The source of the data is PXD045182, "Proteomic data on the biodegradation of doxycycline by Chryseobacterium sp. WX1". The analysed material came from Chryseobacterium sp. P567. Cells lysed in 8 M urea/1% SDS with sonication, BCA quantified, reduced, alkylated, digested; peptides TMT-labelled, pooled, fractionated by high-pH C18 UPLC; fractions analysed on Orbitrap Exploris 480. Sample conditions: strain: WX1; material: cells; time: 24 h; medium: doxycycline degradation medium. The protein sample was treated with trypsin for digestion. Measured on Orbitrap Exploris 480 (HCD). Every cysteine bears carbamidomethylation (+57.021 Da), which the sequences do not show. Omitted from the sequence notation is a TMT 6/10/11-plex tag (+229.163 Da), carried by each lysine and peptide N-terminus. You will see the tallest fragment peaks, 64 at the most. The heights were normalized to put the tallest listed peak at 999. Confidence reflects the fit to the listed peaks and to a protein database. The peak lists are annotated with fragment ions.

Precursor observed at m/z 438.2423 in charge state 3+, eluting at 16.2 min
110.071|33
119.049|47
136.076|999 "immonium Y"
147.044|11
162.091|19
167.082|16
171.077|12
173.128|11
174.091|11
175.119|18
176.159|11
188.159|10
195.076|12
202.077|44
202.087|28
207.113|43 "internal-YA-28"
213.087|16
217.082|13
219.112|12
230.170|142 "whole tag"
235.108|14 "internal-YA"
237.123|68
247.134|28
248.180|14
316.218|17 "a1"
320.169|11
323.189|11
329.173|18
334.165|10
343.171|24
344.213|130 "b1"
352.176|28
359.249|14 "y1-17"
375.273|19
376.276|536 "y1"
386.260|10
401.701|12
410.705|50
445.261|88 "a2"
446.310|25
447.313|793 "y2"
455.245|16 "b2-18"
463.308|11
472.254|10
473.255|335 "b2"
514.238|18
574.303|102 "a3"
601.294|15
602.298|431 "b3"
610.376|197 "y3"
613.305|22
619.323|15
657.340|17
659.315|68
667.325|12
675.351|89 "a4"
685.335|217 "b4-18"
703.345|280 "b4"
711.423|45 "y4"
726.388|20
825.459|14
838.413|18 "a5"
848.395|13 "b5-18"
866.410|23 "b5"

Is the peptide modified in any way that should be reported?
No modifications to list.

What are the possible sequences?
1. NEETYAK [99%]

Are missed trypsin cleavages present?
None present.

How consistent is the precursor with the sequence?
Theory gives m/z 438.2432; the error is then -1.9 ppm.